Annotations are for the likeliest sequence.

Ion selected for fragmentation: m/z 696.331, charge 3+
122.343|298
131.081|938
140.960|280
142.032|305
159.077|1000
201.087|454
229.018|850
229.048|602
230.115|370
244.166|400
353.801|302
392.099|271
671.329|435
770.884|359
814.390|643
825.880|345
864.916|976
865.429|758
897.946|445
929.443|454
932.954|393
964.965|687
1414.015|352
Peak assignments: 131.081 = a2; 159.077 = b2; 201.087 = internal AE; 230.115 = b3; 244.166 = y2; 671.329 = y11 2+; 770.884 = y13 2+; 814.390 = y14 2+; 864.916 = y15 2+; 929.443 = y16 2+; 964.965 = y17 2+
Candidates, best first:
1. SAAETSAQHAEKDNQM(ox)KPK (prob. 0.90)
PTMs: oxidation on M16; Elemental formula: C84H139N27O33S; Theoretical neutral mass: 2085.9749 Da; Matched intensity: 56%; Backbone bonds with an ion: 7 of 18; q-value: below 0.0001; Taxon: Homo sapiens

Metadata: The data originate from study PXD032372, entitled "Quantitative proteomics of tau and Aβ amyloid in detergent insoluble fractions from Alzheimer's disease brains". Sample: Homo sapiens. Conditions of this sample: material: frontal cortex; clinical group: Alzheimer's disease. Protease for the digest: trypsin. Fragmentation by HCD; spectra measured on Orbitrap Eclipse.